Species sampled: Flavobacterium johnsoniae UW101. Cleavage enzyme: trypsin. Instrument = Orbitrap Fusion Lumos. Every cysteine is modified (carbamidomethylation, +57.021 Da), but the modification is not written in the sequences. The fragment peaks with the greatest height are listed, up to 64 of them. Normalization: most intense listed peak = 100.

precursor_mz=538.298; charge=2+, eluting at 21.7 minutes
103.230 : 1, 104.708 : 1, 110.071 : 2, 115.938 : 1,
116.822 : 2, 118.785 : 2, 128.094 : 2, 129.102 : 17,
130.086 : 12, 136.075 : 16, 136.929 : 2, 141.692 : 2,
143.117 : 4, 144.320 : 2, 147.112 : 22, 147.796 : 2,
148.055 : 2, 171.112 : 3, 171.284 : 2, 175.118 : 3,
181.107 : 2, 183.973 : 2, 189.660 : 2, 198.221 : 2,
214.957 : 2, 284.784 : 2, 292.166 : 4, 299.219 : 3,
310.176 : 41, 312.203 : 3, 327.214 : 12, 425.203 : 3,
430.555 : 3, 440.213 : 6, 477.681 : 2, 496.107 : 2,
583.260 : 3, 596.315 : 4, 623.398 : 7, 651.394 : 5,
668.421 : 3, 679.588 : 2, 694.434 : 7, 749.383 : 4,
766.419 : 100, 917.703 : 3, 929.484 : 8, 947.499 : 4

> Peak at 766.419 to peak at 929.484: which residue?
The peaks are 163.065 apart, matching tyrosine (Y) with residue mass 163.063.

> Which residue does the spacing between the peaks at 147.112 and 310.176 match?
The step is 163.064; tyrosine (Y) has residue mass 163.063 and matches it.

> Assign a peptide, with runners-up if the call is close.
  AVRPNIN[Deamidated]YK (prob. 99%)

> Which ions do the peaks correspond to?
{"129.102": "y1-H2O", "130.086": "y1-NH3", "136.075": "immonium Y", "143.117": "a2", "147.112": "y1", "171.112": "b2", "292.166": "y2-H2O", "299.219": "a3", "310.176": "y2", "327.214": "b3", "425.203": "y3", "440.213": "internal PNIN[Deamidated]", "623.398": "a6", "651.394": "b6", "749.383": "y6", "766.419": "b7", "929.484": "b8"}

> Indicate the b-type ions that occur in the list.
b2, b3, b6, b7 and b8.

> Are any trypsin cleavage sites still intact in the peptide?
Zero.

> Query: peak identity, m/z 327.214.
The ion b3 gives the peak at m/z 327.214; it corresponds to the first 3 residues (AVR), charge 1+.

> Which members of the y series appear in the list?
y1, y2, y3 and y6.